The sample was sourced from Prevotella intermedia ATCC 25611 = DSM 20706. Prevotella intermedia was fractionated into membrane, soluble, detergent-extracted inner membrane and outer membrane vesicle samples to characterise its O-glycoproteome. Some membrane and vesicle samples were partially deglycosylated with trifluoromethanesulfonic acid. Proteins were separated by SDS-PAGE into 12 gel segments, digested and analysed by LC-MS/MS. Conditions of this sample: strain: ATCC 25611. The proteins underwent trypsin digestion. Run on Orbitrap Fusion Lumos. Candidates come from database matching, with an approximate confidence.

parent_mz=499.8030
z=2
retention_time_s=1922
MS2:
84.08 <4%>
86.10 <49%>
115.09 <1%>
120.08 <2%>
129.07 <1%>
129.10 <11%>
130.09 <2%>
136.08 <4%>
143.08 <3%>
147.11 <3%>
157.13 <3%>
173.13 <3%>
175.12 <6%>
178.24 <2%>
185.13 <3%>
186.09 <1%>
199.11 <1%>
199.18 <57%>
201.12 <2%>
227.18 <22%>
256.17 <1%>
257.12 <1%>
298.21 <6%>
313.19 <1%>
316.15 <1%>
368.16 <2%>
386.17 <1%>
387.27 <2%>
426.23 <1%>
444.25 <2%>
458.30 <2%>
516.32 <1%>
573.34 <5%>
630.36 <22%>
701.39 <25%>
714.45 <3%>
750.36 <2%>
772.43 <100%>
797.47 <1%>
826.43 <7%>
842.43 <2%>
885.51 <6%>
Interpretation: IIAAGGELVR, 0.99
Mods: none; Precursor error: -0.6 ppm; Cleavages seen: 8 of 9; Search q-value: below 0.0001; Protein match: 4-hydroxy-3-methylbut-2-en-1-yl diphosphate synthase (flavodoxin) (ispG, A0A2M8M905); Species: Prevotella intermedia; Order not fixed by the main ion series: L8-V9
Peak assignments: y8 772.43, a2 199.18, imm. L/I 86.10, y7 701.39, b2 227.18, y6 630.36, y9 885.51, b3 298.21, y1 175.12, y5 573.34, int. IA 185.13, int. IA-CO 157.13, int. AA 143.08, y3 387.27, int. AAGG 257.12, int. IAAG 313.19, y4 516.32, int. IAA 256.17, int. AA-CO 115.09, int. AG 129.07, int. AGG 186.09